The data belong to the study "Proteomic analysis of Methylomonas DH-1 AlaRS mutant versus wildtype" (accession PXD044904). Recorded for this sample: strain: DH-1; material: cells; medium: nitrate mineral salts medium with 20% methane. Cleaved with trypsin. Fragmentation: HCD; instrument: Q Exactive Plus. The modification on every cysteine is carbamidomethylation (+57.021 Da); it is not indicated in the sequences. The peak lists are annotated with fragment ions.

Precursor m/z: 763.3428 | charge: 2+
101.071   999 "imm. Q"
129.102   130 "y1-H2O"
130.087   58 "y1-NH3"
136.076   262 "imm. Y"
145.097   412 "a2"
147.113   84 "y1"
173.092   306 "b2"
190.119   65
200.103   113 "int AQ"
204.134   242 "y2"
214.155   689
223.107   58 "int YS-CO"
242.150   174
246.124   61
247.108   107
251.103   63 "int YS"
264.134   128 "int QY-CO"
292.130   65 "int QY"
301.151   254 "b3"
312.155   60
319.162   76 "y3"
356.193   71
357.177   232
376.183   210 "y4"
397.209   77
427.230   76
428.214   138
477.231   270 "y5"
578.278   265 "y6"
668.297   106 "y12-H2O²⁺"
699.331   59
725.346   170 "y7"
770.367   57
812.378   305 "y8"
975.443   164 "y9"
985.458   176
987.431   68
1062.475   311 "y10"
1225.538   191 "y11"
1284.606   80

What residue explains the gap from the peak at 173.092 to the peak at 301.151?
The observed gap, 128.059, agrees with the residue mass of glutamine (Q), 128.059.

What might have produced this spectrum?
TAQYSYSFTTGDGK (99%)

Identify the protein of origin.
Pyruvate, phosphate dikinase (A1356_02005, A0A291IK81, Methylomonas koyamae), residues 2 to 15 (not unique: other genes encoding it, 1).

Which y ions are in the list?
y1, y2, y3, y4, y5, y6, y7, y8, y9, y10 and y11.

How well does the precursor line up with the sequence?
The theoretical m/z is 763.3439, which gives an error of -1.4 ppm.

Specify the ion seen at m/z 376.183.
The identity of the m/z 376.183 peak is y4: the last 4 residues (GDGK), charge 1+.